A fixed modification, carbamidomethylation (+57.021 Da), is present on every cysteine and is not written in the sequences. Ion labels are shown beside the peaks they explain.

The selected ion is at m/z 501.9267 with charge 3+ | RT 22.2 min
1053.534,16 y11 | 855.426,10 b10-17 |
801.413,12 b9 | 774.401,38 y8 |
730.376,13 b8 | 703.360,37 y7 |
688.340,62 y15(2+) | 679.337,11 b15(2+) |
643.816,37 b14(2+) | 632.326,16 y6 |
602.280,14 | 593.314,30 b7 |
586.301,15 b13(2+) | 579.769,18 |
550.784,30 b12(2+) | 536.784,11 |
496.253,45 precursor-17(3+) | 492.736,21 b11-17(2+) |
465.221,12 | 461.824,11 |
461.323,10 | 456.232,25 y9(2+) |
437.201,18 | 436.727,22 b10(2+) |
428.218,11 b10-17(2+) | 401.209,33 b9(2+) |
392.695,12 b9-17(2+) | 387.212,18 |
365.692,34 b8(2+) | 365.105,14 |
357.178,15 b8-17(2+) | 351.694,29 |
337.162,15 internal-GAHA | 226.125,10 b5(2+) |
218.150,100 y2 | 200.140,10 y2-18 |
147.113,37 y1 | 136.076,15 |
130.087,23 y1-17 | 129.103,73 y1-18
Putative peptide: KGGAHAAHAAEVADAK - 0.99
PTMs: none
Precursor error: -0.5 ppm
Matched intensity: 83%
Cleavages seen: 10 of 15
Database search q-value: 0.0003
Protein: Small ribosomal subunit protein eS8 (RPS8A, Q59T44)
Residues: 125-140
Species: Candida albicans
Observed mass: 1502.758 Da
Residues the ladder does not order: G2-H5, E11-V12

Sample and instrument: Source organism: Candida albicans. Biofilm EVs (20 µg protein) lysed in SDS with sonication, TCA precipitated, SP3 bead cleanup, DTT/IAA, Trypsin/Lys-C digestion; nanoLC (PepMap C18) coupled to Q Exactive, data-dependent MS/MS, Mascot search against Swiss-Prot Fungi. Proteolysis: trypsin. Data acquired on Q Exactive HF.